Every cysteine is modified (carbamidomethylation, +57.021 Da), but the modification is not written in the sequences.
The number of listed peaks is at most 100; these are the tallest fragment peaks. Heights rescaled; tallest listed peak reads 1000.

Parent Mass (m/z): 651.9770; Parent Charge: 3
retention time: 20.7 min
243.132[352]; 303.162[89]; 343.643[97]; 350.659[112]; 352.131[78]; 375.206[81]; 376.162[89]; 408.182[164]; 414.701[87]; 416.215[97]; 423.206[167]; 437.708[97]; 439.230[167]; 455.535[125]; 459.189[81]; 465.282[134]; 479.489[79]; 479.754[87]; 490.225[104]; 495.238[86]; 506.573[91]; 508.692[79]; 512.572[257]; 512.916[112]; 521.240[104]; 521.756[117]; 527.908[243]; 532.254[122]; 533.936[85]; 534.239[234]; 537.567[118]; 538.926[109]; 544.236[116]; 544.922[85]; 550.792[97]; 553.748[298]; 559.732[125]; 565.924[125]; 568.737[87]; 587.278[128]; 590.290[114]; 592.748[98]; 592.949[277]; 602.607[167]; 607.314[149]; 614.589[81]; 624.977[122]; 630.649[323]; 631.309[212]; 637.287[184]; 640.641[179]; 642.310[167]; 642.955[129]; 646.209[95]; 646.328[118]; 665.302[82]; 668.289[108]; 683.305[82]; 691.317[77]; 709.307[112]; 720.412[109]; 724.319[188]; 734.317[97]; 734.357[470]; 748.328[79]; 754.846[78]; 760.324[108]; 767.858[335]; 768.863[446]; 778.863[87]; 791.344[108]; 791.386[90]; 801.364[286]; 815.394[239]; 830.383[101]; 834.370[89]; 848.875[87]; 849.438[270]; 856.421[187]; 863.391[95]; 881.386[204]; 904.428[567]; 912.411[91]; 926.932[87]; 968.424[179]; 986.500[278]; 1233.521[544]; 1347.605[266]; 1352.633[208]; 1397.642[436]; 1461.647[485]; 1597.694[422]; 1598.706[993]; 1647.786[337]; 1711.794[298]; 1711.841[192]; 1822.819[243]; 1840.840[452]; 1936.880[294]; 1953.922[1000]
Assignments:
m/z 439.23: y3
m/z 734.36: y6
m/z 881.39: y7
m/z 968.42: y8
m/z 1347.61: y11
m/z 1461.65: y12
m/z 1598.71: y13
m/z 1711.79: y14
m/z 1840.84: y15
m/z 243.13: b2
m/z 607.31: b5
m/z 720.41: b6
m/z 849.44: b7
m/z 986.50: b8
m/z 863.39: y7-18
m/z 904.43: y8-64
m/z 544.24: y9-18^2
m/z 665.30: y11-18^2
m/z 1397.64: y12-64
m/z 791.34: y13-17^2
m/z 1647.79: y14-64
m/z 1822.82: y15-18
m/z 912.41: y15-17^2
m/z 590.29: b5-17
m/z 416.22: b7-18^2
m/z 1953.92: prec
First choice: IELHNLEHSM[Oxidation]GTHTYR - almost certain, 99%
PTMs: oxidation on M10
Chemical formula: C83H128N26O27S
Monoisotopic mass: 1952.9163 Da
Share of listed intensity explained: 42%
Bond coverage: 11 of 15
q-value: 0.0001

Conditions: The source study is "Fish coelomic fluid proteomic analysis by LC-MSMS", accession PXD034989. Enzyme: trypsin. Mass spectrometer: timsTOF Pro.